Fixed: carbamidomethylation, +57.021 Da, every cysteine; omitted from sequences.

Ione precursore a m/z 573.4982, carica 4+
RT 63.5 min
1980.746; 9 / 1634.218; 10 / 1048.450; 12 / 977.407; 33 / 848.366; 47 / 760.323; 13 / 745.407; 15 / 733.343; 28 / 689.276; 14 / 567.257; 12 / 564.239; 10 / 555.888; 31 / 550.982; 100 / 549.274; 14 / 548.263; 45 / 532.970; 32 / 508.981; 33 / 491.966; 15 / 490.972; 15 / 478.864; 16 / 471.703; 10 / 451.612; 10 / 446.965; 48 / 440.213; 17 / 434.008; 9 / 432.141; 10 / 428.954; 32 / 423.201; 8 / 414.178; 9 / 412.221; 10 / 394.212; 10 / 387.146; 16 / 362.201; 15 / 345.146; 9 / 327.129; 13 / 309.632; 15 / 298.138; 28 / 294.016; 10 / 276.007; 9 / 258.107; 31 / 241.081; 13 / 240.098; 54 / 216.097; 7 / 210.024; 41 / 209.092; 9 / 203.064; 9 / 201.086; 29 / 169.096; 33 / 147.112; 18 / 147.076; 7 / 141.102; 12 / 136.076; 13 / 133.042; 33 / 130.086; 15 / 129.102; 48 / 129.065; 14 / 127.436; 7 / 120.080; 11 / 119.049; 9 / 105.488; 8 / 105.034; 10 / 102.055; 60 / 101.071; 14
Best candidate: EQSICAAEEQPAEDGQGETNK (confidence 99%)
PTMs: only the fixed ones | Precursor mass error: -0.8 ppm | Share of listed intensity explained: 44% | Protein: Translocation protein SEC63 homolog (SEC63, Q9UGP8) | Location: 486-506 | Organism: Homo sapiens | Precursor neutral mass: 2289.964 Da | Residues whose order the peaks leave open: E1-Q2, S3-A7, E8-P11, G15-Q16, G17-E18, T19-N20
Ion assignments:
  102.055 a1
  240.098 b2-H2O
  129.102 y1-H2O
  848.366 y8
  548.263 y5
  133.042 Imm-C(cam)
  977.407 y9
  258.107 b2
  733.343 y7
  298.138 internal PAE
  147.112 y1
  440.213 b4-H2O
  387.146 internal EEQ
  362.201 y3
  130.086 y1-NH3
  101.071 Imm-Q
  760.323 b7
  241.081 b2-NH3
  327.129 b3-H2O
  1048.450 y10
  564.239 y11-H2O++

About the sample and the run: Taxonomy: Homo sapiens. Experimental condition: material: colorectal tissue, microdissected cells (FFPE); clinical group: normal mucosa. Cleaved with trypsin. Fragmentation was carried out by HCD.